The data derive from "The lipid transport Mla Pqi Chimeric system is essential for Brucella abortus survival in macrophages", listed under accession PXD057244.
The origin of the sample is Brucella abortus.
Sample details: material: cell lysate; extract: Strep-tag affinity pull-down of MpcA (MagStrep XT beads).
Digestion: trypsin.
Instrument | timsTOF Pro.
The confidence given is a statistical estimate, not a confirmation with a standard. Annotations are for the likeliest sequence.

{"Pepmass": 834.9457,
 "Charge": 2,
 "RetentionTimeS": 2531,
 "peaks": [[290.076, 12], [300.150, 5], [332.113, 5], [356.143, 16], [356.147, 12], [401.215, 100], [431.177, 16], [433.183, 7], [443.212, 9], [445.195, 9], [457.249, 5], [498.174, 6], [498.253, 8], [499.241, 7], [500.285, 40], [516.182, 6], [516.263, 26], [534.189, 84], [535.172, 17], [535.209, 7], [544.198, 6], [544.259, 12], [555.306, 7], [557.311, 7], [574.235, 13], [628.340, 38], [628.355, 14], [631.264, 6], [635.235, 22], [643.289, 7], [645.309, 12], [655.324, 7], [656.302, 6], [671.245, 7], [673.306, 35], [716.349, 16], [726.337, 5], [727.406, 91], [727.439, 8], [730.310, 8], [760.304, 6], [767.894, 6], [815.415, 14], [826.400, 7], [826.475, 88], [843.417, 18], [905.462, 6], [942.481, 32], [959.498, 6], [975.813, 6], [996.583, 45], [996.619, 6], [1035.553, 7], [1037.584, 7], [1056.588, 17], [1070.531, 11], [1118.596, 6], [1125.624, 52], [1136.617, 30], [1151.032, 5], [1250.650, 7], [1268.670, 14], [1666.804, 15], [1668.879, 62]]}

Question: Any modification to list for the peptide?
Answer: None to report.

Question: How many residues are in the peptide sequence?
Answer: 15 amino acid residues.

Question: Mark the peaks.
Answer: y3 = 401.215 | y4 = 500.285 | y5 = 628.340 | y6 = 727.406 | y7 = 826.475 | y9 = 996.583 | y10 = 1125.624 | b4 = 431.177 | b5 = 544.259 | b6 = 673.306 | b8 = 843.417 | b9 = 942.481 | b12 = 1268.670 | b12-H2O = 1250.650 | a5 = 516.263 | a6 = 645.309 | a8 = 815.415 | precursor = 1668.879 | int TDDL = 445.195

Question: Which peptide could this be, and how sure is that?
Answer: VTDDLEGLVVQVPER [99%]

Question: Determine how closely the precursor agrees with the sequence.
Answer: Calc. m/z 834.9438, error +2.3 ppm.

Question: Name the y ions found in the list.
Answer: y3, y4, y5, y6, y7, y9 and y10.

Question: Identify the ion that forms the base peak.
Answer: The peak at m/z 401.215 is the ion y3, which here means the last 3 residues (PER), charge 1+.